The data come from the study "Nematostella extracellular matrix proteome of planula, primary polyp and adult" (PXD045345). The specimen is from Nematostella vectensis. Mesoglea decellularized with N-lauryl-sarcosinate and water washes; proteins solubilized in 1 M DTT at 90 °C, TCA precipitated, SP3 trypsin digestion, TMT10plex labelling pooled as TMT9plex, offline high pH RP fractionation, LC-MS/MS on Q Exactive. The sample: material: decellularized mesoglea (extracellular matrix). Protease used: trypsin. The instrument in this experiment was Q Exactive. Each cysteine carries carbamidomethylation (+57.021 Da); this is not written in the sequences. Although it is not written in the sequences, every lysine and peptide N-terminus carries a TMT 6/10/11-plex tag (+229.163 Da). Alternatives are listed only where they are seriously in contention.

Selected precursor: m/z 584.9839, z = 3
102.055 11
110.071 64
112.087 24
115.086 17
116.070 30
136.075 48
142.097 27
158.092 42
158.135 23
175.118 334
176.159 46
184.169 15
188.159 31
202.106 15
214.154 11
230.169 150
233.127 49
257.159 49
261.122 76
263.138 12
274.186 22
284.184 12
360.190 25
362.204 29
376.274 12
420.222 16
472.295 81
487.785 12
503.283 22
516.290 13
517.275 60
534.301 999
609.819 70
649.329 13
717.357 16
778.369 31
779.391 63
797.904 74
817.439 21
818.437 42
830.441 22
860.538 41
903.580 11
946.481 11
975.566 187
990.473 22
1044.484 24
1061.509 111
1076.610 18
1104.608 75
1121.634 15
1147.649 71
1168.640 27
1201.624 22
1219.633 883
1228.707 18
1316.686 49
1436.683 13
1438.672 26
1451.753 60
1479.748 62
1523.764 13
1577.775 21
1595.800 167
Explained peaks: 175.118 [y1+] | 274.186 [y2+] | 534.301 [y4+] | 649.329 [y5+] | 778.369 [y6+] | 503.283 [b2+] | 860.538 [b3+] | 975.566 [b4+] | 1104.608 [b5+] | 1219.633 [b6+] | 1316.686 [b7+] | 1479.748 [b8+] | 158.092 [y1-NH3+] | 257.159 [y2-NH3+] | 420.222 [y3-NH3+] | 516.290 [y4-H2O+] | 517.275 [y4-NH3+] | 1201.624 [b6-H2O+] | 362.204 [a1+] | 1076.610 [a5+] | 1451.753 [a8+] | 233.127 [internal-PY-CO] | 261.122 [internal-PY] | 263.138 [internal-YV] | 360.190 [internal-PYV] | 717.357 [internal-KDED] | 102.055 [E immonium] | 112.087 [R-NH3 immonium] | 136.075 [Y immonium] | 230.169 [tag ion]
Peptide call: CLKDEDPYVR (confident, 99%)
Mods: only the fixed ones
Chemical formula: C71[13C]8H127N17[15N]2O23S
Error: +1.0 ppm
Cleavages seen: 8 of 9
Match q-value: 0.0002
Source protein: AP complex subunit beta (NEMVEDRAFT_v1g190491, A7SJK8)
Protein's organism: Nematostella vectensis
Precursor neutral mass: 1751.930 Da